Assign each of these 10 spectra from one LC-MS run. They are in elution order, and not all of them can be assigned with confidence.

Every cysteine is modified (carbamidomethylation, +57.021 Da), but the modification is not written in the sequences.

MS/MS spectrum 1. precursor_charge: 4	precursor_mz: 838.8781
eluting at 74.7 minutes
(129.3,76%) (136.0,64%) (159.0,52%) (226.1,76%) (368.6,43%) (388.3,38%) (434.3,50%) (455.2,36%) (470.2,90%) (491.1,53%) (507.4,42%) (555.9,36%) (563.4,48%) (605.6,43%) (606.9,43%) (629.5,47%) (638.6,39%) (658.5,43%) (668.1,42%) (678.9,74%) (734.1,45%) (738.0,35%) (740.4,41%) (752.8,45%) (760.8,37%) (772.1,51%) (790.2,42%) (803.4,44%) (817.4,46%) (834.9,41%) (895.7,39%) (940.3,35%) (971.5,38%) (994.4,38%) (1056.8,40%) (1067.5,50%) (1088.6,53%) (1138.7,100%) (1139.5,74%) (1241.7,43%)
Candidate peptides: not identified

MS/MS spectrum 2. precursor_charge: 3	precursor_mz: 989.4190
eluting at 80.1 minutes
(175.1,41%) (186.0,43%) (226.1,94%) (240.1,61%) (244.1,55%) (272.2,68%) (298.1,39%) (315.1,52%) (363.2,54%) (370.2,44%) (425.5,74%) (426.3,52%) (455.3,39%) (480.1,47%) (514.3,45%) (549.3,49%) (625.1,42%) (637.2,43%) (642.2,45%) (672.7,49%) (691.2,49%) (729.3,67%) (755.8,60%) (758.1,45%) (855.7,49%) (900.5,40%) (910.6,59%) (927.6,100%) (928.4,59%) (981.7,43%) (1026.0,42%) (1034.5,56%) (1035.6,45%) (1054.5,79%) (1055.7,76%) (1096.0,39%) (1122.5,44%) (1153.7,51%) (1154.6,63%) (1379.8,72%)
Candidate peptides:
1) ANEQASAQPTDEHTSPDIS[Phospho]IEDCNGAK as its M+1 isotope [0.15]
2) ANEQASAQPTDEHTS[Phospho]PDISIEDCNGAK as its M+1 isotope [0.15]
3) anything else [0.70]
The doubt is over which residue is modified.
Labelled peaks (top candidate):
186.0: b2
315.1: b3
514.3: b5
549.3: y5
981.7: b19-98^2
1379.8: b13

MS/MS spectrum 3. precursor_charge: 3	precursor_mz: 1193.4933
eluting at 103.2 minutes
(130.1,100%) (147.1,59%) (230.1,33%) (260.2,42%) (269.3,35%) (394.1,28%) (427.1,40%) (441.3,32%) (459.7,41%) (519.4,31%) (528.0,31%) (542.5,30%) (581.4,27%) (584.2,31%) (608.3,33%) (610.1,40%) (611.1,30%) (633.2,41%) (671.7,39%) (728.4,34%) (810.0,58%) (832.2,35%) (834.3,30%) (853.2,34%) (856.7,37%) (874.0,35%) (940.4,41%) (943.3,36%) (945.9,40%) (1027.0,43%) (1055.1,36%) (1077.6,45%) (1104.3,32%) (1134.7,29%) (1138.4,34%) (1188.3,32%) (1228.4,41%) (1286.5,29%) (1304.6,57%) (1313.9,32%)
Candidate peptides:
1) NPELRNS[Phospho]FNTASENNTLNEENENDCDSEIQ as its M+1 isotope [0.25]
2) NPELRNSFNTASENNTLNEENENDCDS[Phospho]EIQ as its M+1 isotope [0.15]
3) NPELRNSFNTAS[Phospho]ENNTLNEENENDCDSEIQ as its M+1 isotope [0.05]
4) NPELRNSFNTASENNT[Phospho]LNEENENDCDSEIQ as its M+1 isotope [0.05]
5) anything else [0.50]
The doubt is over which residue is modified.
Labelled peaks (top candidate):
147.1: y1
260.2: y2
528.0: b9-98^2
610.1: b5
834.3: b22-98^3
940.4: b8-98
943.3: b17-98^2

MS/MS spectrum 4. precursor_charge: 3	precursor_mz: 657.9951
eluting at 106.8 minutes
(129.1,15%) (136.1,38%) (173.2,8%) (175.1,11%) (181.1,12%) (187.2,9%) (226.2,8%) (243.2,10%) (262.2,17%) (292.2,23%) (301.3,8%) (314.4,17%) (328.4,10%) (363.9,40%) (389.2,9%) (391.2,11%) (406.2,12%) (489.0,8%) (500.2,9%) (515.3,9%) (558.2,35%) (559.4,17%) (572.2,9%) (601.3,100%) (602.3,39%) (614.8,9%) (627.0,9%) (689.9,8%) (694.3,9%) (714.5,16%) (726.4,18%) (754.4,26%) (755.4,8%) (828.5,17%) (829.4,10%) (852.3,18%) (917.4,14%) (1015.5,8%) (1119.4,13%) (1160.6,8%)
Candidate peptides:
1) NRAFS[Phospho]PVYQNIPLESR as its M+1 isotope [0.99]
PTMs: phosphorylation on S5; Monoisotopic mass: 1969.9411 Da; Bond coverage: 8 of 15; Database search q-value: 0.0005; From protein: Topoisomerase I damage affected protein 11 (TDA11, P38854)
Labelled peaks:
136.1: immonium Y
175.1: y1
243.2: a2
262.2: y2
301.3: y5^2
328.4: b6-98^2
391.2: y3
558.2: b5-98
559.4: b5-98 iso1
572.2: b9^2
601.3: y5
602.3: y5 iso1
714.5: y6
754.4: b7-98
755.4: b7-98 iso1
828.5: y7
829.4: y7 iso1
852.3: b7
917.4: b8-98
1015.5: b8

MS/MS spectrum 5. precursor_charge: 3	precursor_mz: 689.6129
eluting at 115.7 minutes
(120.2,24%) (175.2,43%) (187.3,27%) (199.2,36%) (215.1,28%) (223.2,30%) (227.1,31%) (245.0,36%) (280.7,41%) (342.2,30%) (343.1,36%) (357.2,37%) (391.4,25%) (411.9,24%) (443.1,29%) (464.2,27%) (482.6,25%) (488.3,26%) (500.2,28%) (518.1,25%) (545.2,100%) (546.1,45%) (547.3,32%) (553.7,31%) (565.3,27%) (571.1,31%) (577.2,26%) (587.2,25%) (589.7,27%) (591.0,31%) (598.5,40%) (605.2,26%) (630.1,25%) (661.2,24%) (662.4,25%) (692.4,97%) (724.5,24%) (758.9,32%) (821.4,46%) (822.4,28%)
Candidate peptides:
1) SY[Phospho]DTDPEDELEFGANQR as its M+1 isotope [0.55]
2) S[Phospho]YDTDPEDELEFGANQR as its M+1 isotope [0.30]
3) SYDT[Phospho]DPEDELEFGANQR as its M+1 isotope [0.10]
The doubt is over which residue is modified.
From protein: Ino eighty subunit 1 (IES1, P43579)
Labelled peaks (top candidate):
120.2: immonium F
175.2: y1
488.3: y4
545.2: y5
546.1: y5 iso1
589.7: y10^2
662.4: b5
692.4: y6
821.4: y7
822.4: y7 iso1

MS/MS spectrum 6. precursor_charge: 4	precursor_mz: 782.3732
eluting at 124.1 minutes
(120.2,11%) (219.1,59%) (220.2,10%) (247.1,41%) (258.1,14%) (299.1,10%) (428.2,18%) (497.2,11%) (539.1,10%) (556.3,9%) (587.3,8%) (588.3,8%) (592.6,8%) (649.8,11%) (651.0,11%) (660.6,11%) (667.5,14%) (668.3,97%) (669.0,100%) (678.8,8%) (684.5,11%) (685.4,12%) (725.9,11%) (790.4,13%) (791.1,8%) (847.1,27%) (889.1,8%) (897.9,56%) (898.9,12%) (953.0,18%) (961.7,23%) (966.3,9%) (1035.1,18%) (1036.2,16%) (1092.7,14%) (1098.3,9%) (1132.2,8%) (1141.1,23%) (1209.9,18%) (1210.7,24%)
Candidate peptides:
1) VFVDMSS[Phospho]PNFQTLEDPHRDEIINSVR as its M+1 isotope [0.70]
2) VFVDMS[Phospho]SPNFQTLEDPHRDEIINSVR as its M+1 isotope [0.20]
The doubt is over which residue is modified.
From protein: Vacuolar amino acid transporter 4 (AVT4, P50944)
Labelled peaks (top candidate):
120.2: immonium F
219.1: a2
247.1: b2
588.3: y5
668.3: y11^2
684.5: y6-17 or y17-18^3
725.9: y12^2
790.4: y13^2
847.1: y14^2 or b15-98^2
897.9: y15^2
961.7: y16^2
1035.1: y17^2
1141.1: y19^2

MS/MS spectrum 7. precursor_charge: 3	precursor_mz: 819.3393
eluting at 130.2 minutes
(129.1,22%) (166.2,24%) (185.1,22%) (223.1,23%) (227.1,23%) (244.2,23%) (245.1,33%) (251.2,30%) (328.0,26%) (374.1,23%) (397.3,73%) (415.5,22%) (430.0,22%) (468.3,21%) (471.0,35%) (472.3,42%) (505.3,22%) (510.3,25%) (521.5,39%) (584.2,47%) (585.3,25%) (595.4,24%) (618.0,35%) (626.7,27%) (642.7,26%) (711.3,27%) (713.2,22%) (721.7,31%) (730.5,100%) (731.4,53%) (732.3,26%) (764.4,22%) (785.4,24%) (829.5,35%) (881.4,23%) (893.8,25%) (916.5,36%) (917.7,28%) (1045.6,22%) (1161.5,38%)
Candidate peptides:
1) S[Phospho]CS[Phospho]SNLIDEEDESVGYIHLK as its M+1 isotope [0.50]
2) S[Phospho]CSS[Phospho]NLIDEEDESVGYIHLK as its M+1 isotope [0.35]
3) anything else [0.15]
The doubt is over which residue is modified.
From protein: Lysophospholipase NTE1 (NTE1, Q04958)
Labelled peaks (top candidate):
129.1: y1-18
328.0: b2
397.3: y3
415.5: y7^2
510.3: y4
711.3: b6-98
721.7: b12-98^2
730.5: y6
731.4: y6 iso1
829.5: y7
916.5: y8
1045.6: y9

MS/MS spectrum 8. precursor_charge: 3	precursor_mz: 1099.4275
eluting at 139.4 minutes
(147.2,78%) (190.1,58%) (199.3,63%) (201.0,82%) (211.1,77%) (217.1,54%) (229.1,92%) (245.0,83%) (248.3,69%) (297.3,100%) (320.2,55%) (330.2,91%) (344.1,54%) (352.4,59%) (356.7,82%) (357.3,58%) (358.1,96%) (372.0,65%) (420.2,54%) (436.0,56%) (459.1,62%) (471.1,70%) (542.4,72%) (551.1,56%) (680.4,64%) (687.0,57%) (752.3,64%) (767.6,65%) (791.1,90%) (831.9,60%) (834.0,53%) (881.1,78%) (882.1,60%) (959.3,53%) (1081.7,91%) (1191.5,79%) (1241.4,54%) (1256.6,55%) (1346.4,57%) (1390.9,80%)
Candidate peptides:
1) EMDEVEEDDEDDDQPMIS[Phospho]PDNSIFGDTK as its M+1 isotope [0.75]
2) anything else [0.25]
Labelled peaks:
147.2: y1
248.3: y2
420.2: y4
680.4: y6
767.6: y7
1346.4: y23^2

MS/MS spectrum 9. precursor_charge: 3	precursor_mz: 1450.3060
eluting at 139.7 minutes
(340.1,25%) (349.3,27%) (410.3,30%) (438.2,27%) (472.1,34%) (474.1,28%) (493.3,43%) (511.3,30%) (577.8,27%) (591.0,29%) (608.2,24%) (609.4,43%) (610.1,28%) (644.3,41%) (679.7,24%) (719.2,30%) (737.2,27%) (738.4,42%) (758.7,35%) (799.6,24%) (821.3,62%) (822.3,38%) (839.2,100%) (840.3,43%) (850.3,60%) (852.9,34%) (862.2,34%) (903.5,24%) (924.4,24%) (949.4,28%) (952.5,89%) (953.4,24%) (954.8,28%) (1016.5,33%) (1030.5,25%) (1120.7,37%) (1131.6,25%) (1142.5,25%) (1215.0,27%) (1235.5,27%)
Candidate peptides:
1) DNTGNLSHIPGEWEAT[Phospho]PATASTDVLSNET[Phospho]TEVIEDGSTTK as its M+1 isotope [0.20]
2) DNTGNLSHIPGEWEAT[Phospho]PATASTDVLSNETT[Phospho]EVIEDGSTTK as its M+1 isotope [0.15]
3) DNTGNLSHIPGEWEAT[Phospho]PATASTDVLS[Phospho]NETTEVIEDGSTTK as its M+1 isotope [0.15]
4) DNTGNLSHIPGEWEAT[Phospho]PATAS[Phospho]TDVLSNETTEVIEDGSTTK as its M+1 isotope [0.05]
5) anything else [0.45]
The doubt is over which residue is modified.
Labelled peaks (top candidate):
349.3: y3
474.1: a5
493.3: y5
608.2: y6
737.2: y7
821.3: b8-18
822.3: b8-18 iso1
839.2: b8
840.3: b8 iso1
850.3: y8
852.9: b16-98^2
924.4: a9
949.4: y9
952.5: b9
953.4: b9 iso1
1235.5: b12

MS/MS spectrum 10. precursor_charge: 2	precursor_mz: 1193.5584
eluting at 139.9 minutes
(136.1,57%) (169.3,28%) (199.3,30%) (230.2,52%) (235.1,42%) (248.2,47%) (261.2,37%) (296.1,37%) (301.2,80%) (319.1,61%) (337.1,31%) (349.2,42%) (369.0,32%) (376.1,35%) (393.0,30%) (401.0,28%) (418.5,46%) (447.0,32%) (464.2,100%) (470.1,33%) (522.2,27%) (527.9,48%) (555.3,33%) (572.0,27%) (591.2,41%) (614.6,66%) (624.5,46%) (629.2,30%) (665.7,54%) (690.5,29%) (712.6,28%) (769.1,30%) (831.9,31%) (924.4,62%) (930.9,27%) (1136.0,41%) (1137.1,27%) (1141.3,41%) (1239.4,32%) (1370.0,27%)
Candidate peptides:
1) YANDVQDLLDDVENS[Phospho]PVVATK as its M+1 isotope [0.90]
PTMs: phosphorylation on S15; Monoisotopic mass: 2384.0785 Da; Bond coverage: 6 of 20; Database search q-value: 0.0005; From protein: DNA polymerase alpha catalytic subunit A (POL1, P13382)
Labelled peaks:
235.1: b2
248.2: y2
319.1: y3
349.2: b3
464.2: b4
614.6: y6

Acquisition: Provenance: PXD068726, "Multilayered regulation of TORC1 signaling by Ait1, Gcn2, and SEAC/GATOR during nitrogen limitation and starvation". Sample source (organism): Saccharomyces cerevisiae. Digested with trypsin. Instrument = Orbitrap Fusion Lumos. Expect fragment mass errors of up to 0.5 m/z.